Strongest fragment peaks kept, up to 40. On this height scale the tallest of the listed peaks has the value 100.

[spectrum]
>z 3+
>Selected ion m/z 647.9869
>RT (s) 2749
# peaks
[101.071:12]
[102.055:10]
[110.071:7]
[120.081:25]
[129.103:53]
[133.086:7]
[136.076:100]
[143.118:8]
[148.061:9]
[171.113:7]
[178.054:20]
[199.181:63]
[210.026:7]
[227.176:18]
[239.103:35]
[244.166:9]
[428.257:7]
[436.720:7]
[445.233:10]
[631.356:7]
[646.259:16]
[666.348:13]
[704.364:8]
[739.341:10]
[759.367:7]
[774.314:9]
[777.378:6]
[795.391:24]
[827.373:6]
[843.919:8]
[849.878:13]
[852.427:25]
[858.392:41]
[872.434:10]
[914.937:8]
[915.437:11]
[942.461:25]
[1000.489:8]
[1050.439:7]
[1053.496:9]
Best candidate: LIKQNC[Carbamidomethyl]DQFEKLGEYG
Chance of being right: 90%
Other possibilities: none found
Modified residues: carbamidomethylation on C6; Precursor mass error: +4.5 ppm; Intensity explained: 71%; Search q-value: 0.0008; Protein's organism: Bos taurus; Neutral mass: 1940.939 Da; Order not fixed by the main ion series: K3-D7, K11-E14, Y15-G16
Explained peaks:
- imm. Q, 101.071
- imm. E, 102.055
- imm. F, 120.081
- imm. Y, 136.076
- LG-CO internal, 143.118
- LG internal, 171.113
- a2, 199.181
- b2, 227.176
- y2, 239.103
- b7++, 436.720
- y6, 666.348
- y7-H2O, 777.378
- y7, 795.391
- b14-NH3++, 843.919
- y14-NH3++, 849.878
- b14++, 852.427
- y14++, 858.392
- b7, 872.434
- y15++, 914.937
- y15++ M+1, 915.437
- y8, 942.461
- b8, 1000.489
- y9-NH3, 1053.496

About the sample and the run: Organism of origin: Homo sapiens. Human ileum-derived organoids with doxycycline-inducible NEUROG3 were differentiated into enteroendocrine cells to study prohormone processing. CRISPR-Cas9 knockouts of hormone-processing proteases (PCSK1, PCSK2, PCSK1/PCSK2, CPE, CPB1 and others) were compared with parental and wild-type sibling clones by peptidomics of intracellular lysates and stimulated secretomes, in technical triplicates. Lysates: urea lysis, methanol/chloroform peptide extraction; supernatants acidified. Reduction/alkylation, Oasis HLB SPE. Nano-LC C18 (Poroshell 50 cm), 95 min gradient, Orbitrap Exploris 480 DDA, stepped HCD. Recorded for this sample: genotype: wild type. Was there a digestion step? No, the peptides were measured without protease treatment. The data come from Orbitrap Exploris 480.